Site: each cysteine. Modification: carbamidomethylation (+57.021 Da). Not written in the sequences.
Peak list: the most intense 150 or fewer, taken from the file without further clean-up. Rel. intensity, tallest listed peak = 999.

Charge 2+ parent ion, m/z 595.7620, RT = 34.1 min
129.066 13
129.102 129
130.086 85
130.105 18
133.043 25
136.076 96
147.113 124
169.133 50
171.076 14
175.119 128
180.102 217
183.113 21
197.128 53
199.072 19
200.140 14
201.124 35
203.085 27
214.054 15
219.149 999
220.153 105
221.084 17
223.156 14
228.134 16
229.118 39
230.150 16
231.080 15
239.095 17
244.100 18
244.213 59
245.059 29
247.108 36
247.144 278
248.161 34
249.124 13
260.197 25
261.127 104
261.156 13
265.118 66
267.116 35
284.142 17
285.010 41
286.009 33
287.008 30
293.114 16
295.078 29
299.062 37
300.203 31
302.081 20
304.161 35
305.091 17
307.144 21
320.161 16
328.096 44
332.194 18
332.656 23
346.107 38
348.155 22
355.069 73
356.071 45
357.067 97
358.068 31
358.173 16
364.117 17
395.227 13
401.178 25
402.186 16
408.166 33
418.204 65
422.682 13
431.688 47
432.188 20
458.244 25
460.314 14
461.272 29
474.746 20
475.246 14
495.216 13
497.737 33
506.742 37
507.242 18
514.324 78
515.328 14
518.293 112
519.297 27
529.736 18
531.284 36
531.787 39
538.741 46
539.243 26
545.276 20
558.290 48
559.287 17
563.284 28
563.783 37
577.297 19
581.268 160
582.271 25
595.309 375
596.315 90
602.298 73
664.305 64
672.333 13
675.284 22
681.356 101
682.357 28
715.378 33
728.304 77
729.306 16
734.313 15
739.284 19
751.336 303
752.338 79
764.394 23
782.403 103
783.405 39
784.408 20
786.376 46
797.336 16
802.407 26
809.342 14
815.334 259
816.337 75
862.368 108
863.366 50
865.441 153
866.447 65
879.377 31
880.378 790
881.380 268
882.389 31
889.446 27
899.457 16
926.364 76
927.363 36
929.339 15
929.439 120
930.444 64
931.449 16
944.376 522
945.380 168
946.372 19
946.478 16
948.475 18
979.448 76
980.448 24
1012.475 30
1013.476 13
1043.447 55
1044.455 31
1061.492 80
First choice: FVESM[+15.9949]YNER, near certain
PTMs: oxidation on M5
Formula: C51H75N13O18S
Theoretical neutral mass: 1189.5074 Da
Explained intensity: 50%
Cleavages seen: 8 of 8
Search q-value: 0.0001
Source protein: Villidin, putative (EHI_021270, C4M042)
Location: 987-995
Neutral mass: 1189.509 Da
Residues the ladder does not order: none
Assignments: 175.119 = y1 | 304.161 = y2 | 418.204 = y3 | 581.268 = y4 | 728.304 = y5 | 815.334 = y6 | 944.376 = y7 | 1043.447 = y8 | 247.144 = b2 | 401.178 = y3-NH3 | 664.305 = y5-CH4SO | 751.336 = y6-CH4SO | 880.378 = y7-CH4SO | 926.364 = y7-H2O | 979.448 = y8-CH4SO | 358.173 = b3-H2O | 219.149 = a2 | 346.107 = int ESM[+15.9949]-H2O | 364.117 = int ESM[+15.9949] | 136.076 = imm. Y | 220.153 = a2 M+1 | 582.271 = y4 M+1 | 729.306 = y5 M+1 | 752.338 = y6-CH4SO M+1 | 816.337 = y6 M+1 | 881.380 = y7-CH4SO M+1 | 882.389 = y7-CH4SO M+2 | 927.363 = y7-H2O M+1 | 945.380 = y7 M+1 | 980.448 = y8-CH4SO M+1 | 1044.455 = y8 M+1
Looks chimeric with: IM[+15.9949]M[+15.9949]TYGGGSIK (2+, m/z 595.28): 147.113 = y1 | 260.197 = y2 | 261.127 = b2 | 461.272 = y5 | 518.293 = y6 | 681.356 = y7 | 782.403 = y8 | 929.439 = y9

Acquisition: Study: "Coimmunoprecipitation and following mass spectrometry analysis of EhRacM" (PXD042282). The sample under study is from Entamoeba histolytica HM-1:IMSS. Sample details: strain: HM-1:IMSS; material: trophozoites; genotype: empty vector (pEhEx-HA mock); treatment: DSP crosslinking; medium: BIS medium; extract: anti-HA co-immunoprecipitation eluate. Protein cleavage by trypsin. Data acquired on Orbitrap Fusion Lumos.